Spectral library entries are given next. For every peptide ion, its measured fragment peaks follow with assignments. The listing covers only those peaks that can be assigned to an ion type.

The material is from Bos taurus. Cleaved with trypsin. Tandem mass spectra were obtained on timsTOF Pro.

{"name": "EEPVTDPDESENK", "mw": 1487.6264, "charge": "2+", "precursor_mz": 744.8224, "ms2": [[259.092,3.8,"b2"],[298.175,3.6,"internal PVT"],[338.135,6.3,"b3-H2O"],[356.149,2.3,"b3"],[413.200,5.6,"internal PVTD"],[437.202,2.3,"b4-H2O"],[455.216,4.9,"b4"],[477.228,5.5,"y4"],[538.255,2.0,"b5-H2O"],[606.268,4.3,"y5"],[606.770,5.8,"y11-H2O^2"],[721.299,3.8,"y6"],[818.351,27.7,"y7"],[865.344,1.6,"b8-H2O"],[883.365,1.2,"b8"],[915.370,1.4,"y8-H2O"],[933.380,17.1,"y8"],[1034.422,27.4,"y9"],[1133.488,2.4,"y10"],[1230.543,100.0,"y11"]]}
Match probability: 99%

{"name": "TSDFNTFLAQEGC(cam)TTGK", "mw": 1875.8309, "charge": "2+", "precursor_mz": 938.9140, "ms2": [[304.114,7.9,"b3"],[565.224,4.3,"b5"],[623.276,9.9,"y6"],[649.237,8.9,"b6-NH3"],[666.265,21.5,"b6"],[752.317,21.7,"y7"],[813.335,5.4,"b7"],[880.369,19.0,"y8"],[909.384,11.6,"b8-NH3"],[926.419,3.6,"b8"],[951.411,52.3,"y9"],[980.423,4.2,"b9-NH3"],[997.455,3.0,"b9"],[1064.493,12.0,"y10"],[1211.561,6.2,"y11"],[1312.594,3.1,"y12"],[1876.811,100.0,"prec"]]}
Match probability: 99%